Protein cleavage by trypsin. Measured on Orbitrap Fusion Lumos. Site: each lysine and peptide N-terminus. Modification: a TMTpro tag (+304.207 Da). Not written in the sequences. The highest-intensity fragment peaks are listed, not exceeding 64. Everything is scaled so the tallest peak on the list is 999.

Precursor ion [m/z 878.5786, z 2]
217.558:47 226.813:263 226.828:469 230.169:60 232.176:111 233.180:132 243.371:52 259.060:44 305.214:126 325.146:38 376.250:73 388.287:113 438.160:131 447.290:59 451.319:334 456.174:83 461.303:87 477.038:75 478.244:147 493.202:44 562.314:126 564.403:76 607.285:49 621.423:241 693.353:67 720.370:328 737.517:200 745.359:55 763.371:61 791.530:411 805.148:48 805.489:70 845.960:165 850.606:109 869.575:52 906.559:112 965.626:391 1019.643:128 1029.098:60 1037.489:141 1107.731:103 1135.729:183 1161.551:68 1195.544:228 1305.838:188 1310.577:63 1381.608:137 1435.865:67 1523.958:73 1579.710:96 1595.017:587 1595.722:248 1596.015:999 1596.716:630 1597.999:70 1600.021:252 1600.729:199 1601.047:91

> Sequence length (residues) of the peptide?
Residues: 8.

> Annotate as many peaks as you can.
cleaved tag	305.214
y1	451.319
y2	564.403
y3	621.423
b1	737.517
y5	791.530
b2	850.606
p-H2O 2+	869.575
y6	906.559
b3	965.626
y7	1019.643
a5	1107.731
b5	1135.729
b7	1305.838

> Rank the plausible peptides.
KIDGLGIK
How sure: 0.99
Alternatives: none
Another precursor seems to contribute: AADMTGADIEAMTR, 2+, precursor 878.93. Ions: b2 447.290, y4 478.244, b3 562.314, y5 607.285, b4 693.353, y6 720.370, b8 1037.489, y11 1195.544, y12 1310.577, y13 1381.608